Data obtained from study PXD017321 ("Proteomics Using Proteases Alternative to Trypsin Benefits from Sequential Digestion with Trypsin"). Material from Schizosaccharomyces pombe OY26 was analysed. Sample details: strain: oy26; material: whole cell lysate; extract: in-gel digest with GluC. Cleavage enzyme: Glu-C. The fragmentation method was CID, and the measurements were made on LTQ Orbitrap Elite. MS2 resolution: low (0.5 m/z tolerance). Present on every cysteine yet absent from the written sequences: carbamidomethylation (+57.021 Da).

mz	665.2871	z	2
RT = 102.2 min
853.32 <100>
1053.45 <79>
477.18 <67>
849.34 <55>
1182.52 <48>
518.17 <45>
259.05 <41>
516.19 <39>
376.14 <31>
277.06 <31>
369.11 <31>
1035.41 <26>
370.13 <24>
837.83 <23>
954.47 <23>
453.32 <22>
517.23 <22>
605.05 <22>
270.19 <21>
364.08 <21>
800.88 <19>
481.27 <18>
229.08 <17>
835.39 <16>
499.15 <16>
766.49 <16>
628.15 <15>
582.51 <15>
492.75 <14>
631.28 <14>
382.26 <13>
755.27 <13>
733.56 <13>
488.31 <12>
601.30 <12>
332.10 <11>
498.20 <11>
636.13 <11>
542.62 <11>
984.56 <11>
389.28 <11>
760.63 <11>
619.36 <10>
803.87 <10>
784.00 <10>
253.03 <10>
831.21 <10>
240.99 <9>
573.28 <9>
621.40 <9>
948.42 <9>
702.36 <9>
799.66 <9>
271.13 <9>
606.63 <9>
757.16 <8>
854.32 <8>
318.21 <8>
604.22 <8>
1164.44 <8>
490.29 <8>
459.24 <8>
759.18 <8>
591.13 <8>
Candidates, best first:
1. MSYVGEWTVEE: firm
Formula: C59H84N12O21S; Mass error: +0.1 ppm; Share of listed intensity explained: 48%; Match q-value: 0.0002; Taxon: Schizosaccharomyces pombe; Order taken from the database: M1-Y3, G5-W7
Annotation: 259.05 is y2-H2O; 277.06 is y2; 364.08 is b3-H2O; 376.14 is y3; 382.26 is b3; 459.24 is y4-H2O; 477.18 is y4; 481.27 is b4; 835.39 is b7-H2O; 849.34 is y7; 853.32 is b7; 854.32 is b7 M+1; 948.42 is y8; 954.47 is b8; 1035.41 is b9-H2O; 1053.45 is b9; 1164.44 is b10-H2O; 1182.52 is b10